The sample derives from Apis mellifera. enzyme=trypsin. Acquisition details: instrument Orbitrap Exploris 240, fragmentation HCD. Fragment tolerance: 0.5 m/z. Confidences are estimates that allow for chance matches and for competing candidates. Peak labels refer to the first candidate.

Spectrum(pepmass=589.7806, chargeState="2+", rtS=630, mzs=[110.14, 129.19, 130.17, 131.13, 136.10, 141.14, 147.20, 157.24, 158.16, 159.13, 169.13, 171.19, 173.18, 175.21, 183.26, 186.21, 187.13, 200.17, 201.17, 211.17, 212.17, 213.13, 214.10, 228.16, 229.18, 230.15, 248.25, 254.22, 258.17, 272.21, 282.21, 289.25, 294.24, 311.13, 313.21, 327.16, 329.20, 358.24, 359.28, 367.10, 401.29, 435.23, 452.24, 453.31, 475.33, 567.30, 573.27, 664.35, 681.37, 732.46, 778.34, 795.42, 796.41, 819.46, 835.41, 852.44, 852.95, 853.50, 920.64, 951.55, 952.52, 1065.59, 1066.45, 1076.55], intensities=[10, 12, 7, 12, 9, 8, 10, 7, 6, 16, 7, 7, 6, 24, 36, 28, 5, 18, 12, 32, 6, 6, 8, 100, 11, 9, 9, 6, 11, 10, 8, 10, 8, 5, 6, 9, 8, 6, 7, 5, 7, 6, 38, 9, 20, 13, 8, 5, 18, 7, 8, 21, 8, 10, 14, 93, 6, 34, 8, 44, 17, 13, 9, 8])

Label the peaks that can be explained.
y1	175.21
y2	289.25
y3	452.24
y4	567.30
y5	681.37
y6	795.42
y7	852.44
y8	951.55
y9	1065.59
b2	228.16
b3	327.16
y1-H2O	157.24
y2-NH3	272.21
y3-NH3	435.23
y5-NH3	664.35
y6-NH3	778.34
y7-NH3	835.41
b2-NH3	211.17
a2	200.17
imm Y	136.10
y3 M+1	453.31
y6 M+1	796.41
y8 M+1	952.52
y9 M+1	1066.45

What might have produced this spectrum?
LNVGNNDYNR
Match confidence: very high, 99%
Could also be: none

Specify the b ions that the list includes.
b2 and b3.

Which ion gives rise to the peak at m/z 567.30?
At m/z 567.30: y4, corresponding to the last 4 residues (DYNR), charge 1+.

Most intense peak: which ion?
At m/z 228.16 the ion is b2, which denotes the first 2 residues (LN), charge 1+.